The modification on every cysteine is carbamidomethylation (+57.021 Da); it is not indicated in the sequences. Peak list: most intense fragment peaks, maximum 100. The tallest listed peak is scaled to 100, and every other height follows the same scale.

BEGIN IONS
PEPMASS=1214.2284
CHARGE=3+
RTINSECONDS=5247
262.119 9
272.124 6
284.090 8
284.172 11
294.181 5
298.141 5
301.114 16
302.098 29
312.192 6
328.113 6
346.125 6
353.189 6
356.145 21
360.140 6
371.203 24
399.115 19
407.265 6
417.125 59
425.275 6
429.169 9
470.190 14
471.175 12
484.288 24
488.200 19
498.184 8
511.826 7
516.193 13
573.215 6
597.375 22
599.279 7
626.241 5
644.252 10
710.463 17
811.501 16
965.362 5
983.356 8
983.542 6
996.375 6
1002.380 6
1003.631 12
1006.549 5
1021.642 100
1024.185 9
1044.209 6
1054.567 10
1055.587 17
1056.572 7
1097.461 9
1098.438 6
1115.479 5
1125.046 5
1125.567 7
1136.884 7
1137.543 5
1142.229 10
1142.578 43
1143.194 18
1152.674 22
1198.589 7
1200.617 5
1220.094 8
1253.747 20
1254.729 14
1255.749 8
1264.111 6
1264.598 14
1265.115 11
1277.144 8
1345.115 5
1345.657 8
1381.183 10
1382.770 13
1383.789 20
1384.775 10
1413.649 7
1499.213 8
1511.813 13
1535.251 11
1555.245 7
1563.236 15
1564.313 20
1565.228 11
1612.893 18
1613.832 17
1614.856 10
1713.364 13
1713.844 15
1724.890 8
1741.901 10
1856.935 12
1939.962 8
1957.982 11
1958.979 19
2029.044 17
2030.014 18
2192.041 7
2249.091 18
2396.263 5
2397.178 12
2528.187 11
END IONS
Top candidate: DGEDVGAGDQGIMFGYATDETEETMPLTLILSHK
Estimated probability: 99%
Modified residues: none
Theoretical neutral mass: 3639.6597 Da
Mass error: +1.0 ppm
Bonds covered: 21 of 33
Measured neutral mass: 3639.663 Da
Ions assigned:
internal DVG	272.124
b3-H2O	284.090
y2	284.172
internal PLT-H2O	294.181
internal GDQ	301.114
b3	302.098
internal PLT	312.192
internal TDE-H2O	328.113
internal TDE	346.125
y3-H2O	353.189
internal ETE	360.140
y3	371.203
b4-H2O	399.115
b4	417.125
internal PLTL	425.275
y4	484.288
a5	488.200
b5-H2O	498.184
b5	516.193
b6	573.215
y5	597.375
b7-H2O	626.241
b7	644.252
y6	710.463
y7	811.501
y9-H2O	1003.631
y9	1021.642
y20++	1125.046
y10	1152.674
y21++	1198.589
y22++	1264.111
y12	1382.770
y27++	1499.213
y13	1511.813
y29++	1563.236
y15-NH3	1724.890
y15	1741.901
y16	1856.935
y17-H2O	1939.962
y17	1957.982
y17 isotope	1958.979
y20	2249.091

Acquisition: Proteolysis: trypsin. Fragmentation | HCD.